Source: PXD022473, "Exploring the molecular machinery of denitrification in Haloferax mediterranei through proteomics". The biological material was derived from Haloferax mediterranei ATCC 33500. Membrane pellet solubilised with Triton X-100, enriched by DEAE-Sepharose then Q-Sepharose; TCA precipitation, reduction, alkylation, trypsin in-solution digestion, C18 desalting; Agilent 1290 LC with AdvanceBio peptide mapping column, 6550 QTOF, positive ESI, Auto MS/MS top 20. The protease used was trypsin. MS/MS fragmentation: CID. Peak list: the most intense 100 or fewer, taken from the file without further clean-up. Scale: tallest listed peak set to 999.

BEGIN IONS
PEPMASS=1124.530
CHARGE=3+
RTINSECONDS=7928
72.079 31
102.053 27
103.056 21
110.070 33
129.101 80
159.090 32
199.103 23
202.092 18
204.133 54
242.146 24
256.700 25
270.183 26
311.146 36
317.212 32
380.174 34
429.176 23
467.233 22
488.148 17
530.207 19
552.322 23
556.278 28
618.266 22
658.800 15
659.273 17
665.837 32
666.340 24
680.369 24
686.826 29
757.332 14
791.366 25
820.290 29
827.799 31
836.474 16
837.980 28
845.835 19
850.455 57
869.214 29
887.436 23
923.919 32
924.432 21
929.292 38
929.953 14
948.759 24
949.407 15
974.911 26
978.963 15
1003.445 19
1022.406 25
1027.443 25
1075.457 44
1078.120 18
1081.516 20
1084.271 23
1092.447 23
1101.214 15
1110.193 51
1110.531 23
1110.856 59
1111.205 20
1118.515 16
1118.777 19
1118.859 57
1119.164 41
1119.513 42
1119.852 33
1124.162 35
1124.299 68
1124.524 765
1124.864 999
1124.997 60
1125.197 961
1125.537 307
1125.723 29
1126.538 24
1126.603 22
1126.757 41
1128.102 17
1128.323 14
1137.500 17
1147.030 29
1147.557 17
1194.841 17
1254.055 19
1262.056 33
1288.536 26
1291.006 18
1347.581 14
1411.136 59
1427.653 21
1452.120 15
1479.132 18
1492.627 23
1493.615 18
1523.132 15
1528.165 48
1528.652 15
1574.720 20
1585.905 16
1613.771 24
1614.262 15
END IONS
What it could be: {"(carb)-ILEEGEEARDELVAEAEDHIDDAVEYAIGK": "outside chance, 35%"}
Precursor neutral mass: 3370.568 Da
Peak assignments:
  204.133 y2
  317.212 y3
  680.369 y6
  850.455 y8
  665.837 y12^2+
  1574.720 y14
  270.183 b2
  1427.653 b12
  1411.136 b25^2+
  1528.165 b27^2+
  1288.536 b23-NH3^2+
  129.101 a1
  1118.515 p-H2O^3+
  1118.859 p-NH3^3+
  1124.524 p^3+
  72.079 V immonium
  102.053 E immonium
  110.070 H immonium
  666.340 y12^2+ iso1
  1124.864 p^3+ iso1
  1125.197 p^3+ iso2
  1125.537 p^3+ iso3